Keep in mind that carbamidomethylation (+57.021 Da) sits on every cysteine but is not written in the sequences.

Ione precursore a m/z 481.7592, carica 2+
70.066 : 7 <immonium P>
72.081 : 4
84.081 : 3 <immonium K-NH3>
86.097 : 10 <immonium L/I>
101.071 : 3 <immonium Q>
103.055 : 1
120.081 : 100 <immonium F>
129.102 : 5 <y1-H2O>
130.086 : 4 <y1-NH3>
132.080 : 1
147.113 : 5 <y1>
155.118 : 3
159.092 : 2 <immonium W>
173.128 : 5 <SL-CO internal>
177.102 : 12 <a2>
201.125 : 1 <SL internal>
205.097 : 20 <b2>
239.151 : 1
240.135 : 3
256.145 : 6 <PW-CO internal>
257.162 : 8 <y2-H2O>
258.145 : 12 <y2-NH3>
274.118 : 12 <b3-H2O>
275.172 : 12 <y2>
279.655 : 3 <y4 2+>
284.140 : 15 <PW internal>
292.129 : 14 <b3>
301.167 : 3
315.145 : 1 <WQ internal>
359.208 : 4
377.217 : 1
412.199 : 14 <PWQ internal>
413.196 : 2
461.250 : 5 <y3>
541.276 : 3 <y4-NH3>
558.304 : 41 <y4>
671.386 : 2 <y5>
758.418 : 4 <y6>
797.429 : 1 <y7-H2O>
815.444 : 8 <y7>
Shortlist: {"FGSLPWQK": "firm, 99%"}
Formula: C47H67N11O11; Calculated mass: 961.5022 Da; Share of listed intensity explained: 94%; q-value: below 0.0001; Residues whose order the peaks leave open: none

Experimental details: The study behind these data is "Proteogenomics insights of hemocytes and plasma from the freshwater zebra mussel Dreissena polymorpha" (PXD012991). Sample: Dreissena polymorpha. Protein cleavage by trypsin. Instrument: Q Exactive.